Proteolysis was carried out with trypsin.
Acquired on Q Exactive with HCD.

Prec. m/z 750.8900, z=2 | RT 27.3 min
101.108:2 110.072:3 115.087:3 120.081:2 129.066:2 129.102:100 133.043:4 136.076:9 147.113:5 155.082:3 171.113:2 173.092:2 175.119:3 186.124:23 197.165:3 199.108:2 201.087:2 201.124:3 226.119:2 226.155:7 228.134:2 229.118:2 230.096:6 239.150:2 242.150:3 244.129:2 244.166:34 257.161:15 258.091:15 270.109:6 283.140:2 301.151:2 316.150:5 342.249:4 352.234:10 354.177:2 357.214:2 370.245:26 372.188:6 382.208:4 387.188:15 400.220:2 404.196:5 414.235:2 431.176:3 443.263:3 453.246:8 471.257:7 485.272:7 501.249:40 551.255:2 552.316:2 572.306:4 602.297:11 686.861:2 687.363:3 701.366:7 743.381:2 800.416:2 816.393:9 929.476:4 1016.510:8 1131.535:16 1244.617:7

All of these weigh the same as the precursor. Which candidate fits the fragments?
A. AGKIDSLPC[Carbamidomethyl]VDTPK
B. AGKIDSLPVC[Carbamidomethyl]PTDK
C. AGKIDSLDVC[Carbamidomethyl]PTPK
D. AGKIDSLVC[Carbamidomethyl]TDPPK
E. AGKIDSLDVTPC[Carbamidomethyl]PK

E, that is, AGKIDSLDVTPC[Carbamidomethyl]PK. For the b and y ions, the match counts are 13 for A, 12 for B, 16 for C, 13 for D and 18 for E.

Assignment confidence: confident
Marked peaks: 129.102 [y1-H2O], 501.249 [y4], 244.166 [y2], 370.245 [b4], 186.124 [internal GK], 1131.535 [y10], 258.091 [internal PC[Carbamidomethyl]], 257.161 [b3], 602.297 [y5], 352.234 [b4-H2O], 816.393 [y7], 1016.510 [y9], 701.366 [y6], 485.272 [b5], 1244.617 [y11], 226.155 [y2-H2O], 230.096 [internal PC[Carbamidomethyl]-CO], 404.196 [y3], 316.150 [internal IDS], 147.113 [y1], 133.043 [C(cam) immonium], 342.249 [a4], 572.306 [b6], 929.476 [y8], 431.176 [internal DSLD], 201.124 [internal SL], 687.363 [y12++ isotope], 686.861 [y12++], 129.066 [b2], 239.150 [b3-H2O], 199.108 [internal TP], 414.235 [internal GKID], 800.416 [b8], 357.214 [internal KID], 229.118 [internal ID], 101.108 [K immonium], 171.113 [internal TP-CO]